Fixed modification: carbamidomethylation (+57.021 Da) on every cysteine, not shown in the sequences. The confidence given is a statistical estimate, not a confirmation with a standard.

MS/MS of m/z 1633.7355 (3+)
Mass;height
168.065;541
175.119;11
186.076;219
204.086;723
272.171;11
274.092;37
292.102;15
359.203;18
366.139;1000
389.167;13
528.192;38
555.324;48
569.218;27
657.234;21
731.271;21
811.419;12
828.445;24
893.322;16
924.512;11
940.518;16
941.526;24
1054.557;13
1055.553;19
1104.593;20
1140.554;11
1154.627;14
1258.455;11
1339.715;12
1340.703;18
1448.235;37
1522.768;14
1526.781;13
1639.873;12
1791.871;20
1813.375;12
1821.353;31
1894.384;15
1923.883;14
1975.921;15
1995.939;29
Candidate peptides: not identified

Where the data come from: The protein sample was treated with trypsin for digestion. Fragmentation was carried out by HCD.